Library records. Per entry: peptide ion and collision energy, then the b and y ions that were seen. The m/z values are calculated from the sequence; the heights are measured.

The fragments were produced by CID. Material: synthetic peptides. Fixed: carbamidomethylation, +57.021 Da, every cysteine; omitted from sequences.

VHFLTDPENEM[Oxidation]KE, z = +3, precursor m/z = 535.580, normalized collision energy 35
237.135, 4 (b2) | 249.147, 2 (b4++)
276.155, 11 (y2) | 333.642, 20 (y5++)
357.184, 11 (b6++) | 384.203, 5 (b3)
398.163, 1 (y6++) | 405.711, 11 (b7++)
423.191, 17 (y3) | 446.689, 81 (y7++)
470.232, 40 (b8++) | 497.287, 15 (b4)
504.203, 14 (y8++) | 527.254, 15 (b9++)
552.233, 14 (y4) | 554.727, 3 (y9++)
591.775, 20 (b10++) | 598.335, 11 (b5)
611.269, 4 (y10++) | 665.293, 19 (b11++)
666.276, 70 (y5) | 684.803, 10 (y11++)
713.362, 100 (b6) | 729.340, 98 (b12++)
753.332, 2 (y12++) | 795.319, 6 (y6)
810.414, 4 (b7) | 892.372, 5 (y7)
939.457, 11 (b8)

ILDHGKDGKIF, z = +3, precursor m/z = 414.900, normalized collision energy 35
166.086, 12 (y1) | 227.175, 11 (b2)
279.170, 3 (y2) | 332.692, 7 (b6++)
342.202, 6 (b3) | 354.208, 3 (y6++)
382.719, 6 (y7++) | 390.206, 3 (b7++)
451.248, 29 (y8++) | 464.287, 3 (y4)
479.261, 2 (b4) | 482.764, 20 (b9++)
508.762, 100 (y9++) | 539.306, 14 (b10++)
565.304, 100 (y10++) | 579.314, 4 (y5)
664.378, 2 (b6) | 764.430, 3 (y7)

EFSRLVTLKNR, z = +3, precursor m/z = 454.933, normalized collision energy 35
265.674, 17 (y4++) | 289.162, 25 (y2)
316.198, 50 (y5++) | 417.257, 75 (y3)
422.274, 17 (y7++) | 530.341, 42 (y4)
543.841, 67 (y9++) | 617.375, 17 (y10++)
631.389, 100 (y5) | 633.336, 17 (b5)
732.404, 8 (b6)

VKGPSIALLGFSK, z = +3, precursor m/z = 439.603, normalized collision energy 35
147.113, 9 (y1) | 219.621, 1 (y4++)
228.171, 10 (b2) | 234.145, 51 (y2)
235.142, 7 (b5++) | 276.163, 18 (y5++)
291.684, 15 (b6++) | 327.203, 40 (b7++)
332.705, 34 (y6++) | 368.224, 41 (y7++)
381.213, 23 (y3) | 382.245, 6 (b4)
383.745, 59 (b8++) | 424.766, 5 (y8++)
468.797, 13 (b10++) | 469.277, 8 (b5)
542.332, 5 (b11++) | 545.319, 14 (y11++)
551.319, 100 (y5) | 582.361, 33 (b6)
585.848, 4 (b12++) | 609.366, 6 (y12++)
653.398, 34 (b7) | 664.403, 48 (y6)
735.440, 15 (y7) | 766.482, 39 (b8)

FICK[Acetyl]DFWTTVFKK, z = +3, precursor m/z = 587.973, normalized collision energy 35
261.160, 5 (b2) | 362.224, 1 (y6++)
421.190, 2 (b3) | 422.276, 2 (y3)
455.263, 2 (y7++) | 520.239, 2 (b7++)
521.345, 2 (y4) | 528.797, 5 (y8++)
570.763, 3 (b8++) | 622.392, 3 (y5)
671.364, 5 (y10++) | 706.323, 3 (b5)
723.440, 5 (y6) | 751.379, 100 (y11++)
807.921, 6 (y12++) | 808.403, 6 (b12++)
853.391, 3 (b6) | 909.519, 1 (y7)